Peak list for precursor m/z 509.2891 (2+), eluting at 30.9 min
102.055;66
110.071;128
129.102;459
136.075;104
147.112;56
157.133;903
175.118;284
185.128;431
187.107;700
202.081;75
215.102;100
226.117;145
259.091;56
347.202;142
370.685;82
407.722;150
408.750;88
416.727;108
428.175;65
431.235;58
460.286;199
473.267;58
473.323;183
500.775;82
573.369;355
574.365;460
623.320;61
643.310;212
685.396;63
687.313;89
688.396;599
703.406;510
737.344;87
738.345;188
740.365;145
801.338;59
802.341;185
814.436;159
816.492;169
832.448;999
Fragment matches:
- y1+, 175.118
- b2+, 202.081
- y3+, 347.202
- y7++, 408.750
- b4-NH3+, 428.175
- y4+, 460.286
- precursor-NH3++, 500.775
- y5+, 573.369
- y6+, 688.396
- y7+, 816.492
Best hit: SNKDLITAR, probability 0.99
Modifications: none
Formula: C42H76N14O15
Theoretical neutral mass: 1016.5615 Da
Explained intensity: 23%
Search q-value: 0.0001
Protein match: Sodium/proline symporter (VC_A1071, Q9KKN1)
Protein positions: 265-273
Taxon: Vibrio cholerae

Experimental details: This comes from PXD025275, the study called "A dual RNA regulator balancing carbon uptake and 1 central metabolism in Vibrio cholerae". Sample origin: Vibrio cholerae O1 biovar El Tor str. N16961. Conditions of this sample: material: cell lysate immunoprecipitate; genotype: wild type with SPA-tagged vcdP over-expression plasmid; treatment: anti-FLAG pull-down; medium: LB; time: mid-log phase. Proteolysis was carried out with trypsin. Instrument and fragmentation method: Q Exactive Plus, HCD.